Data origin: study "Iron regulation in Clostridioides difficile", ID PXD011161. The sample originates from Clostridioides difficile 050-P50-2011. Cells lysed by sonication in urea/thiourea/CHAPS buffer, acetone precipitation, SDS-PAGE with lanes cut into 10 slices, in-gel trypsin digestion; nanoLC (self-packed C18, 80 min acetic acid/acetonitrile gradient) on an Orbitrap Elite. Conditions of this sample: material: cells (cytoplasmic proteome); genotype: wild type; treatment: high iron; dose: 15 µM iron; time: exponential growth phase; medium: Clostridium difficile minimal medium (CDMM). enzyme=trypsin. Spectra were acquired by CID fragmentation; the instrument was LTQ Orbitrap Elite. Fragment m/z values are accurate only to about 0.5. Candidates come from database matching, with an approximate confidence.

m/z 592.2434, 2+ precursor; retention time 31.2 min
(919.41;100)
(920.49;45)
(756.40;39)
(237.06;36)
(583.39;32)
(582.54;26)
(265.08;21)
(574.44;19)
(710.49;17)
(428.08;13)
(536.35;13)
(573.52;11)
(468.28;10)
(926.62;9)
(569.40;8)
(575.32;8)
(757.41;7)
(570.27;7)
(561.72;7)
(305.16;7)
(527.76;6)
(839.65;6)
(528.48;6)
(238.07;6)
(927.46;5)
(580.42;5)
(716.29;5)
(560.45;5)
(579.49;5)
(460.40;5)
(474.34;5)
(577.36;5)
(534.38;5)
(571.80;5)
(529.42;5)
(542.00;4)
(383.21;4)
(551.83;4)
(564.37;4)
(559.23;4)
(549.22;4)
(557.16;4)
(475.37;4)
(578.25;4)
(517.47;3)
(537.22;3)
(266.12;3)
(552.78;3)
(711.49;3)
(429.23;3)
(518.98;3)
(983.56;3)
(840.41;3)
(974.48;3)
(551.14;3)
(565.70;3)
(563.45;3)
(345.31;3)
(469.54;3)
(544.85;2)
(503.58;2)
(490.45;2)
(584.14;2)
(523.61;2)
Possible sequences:
1. TYYYDEDSK - highly likely
Modified residues: none | Theoretical neutral mass: 1182.4717 Da | Precursor mass error: +0.5 ppm | Intensity explained: 49% | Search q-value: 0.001 | Precursor neutral mass: 1182.472 Da
Ion assignments:
| m/z | ion |
|---|---|
| 756.40 | y6 |
| 919.41 | y7 |
| 265.08 | b2 |
| 428.08 | b3 |
| 237.06 | a2 |
| 583.39 | precursor-H2O++ |
| 429.23 | b3 iso1 |
| 757.41 | y6 iso1 |
| 920.49 | y7 iso1 |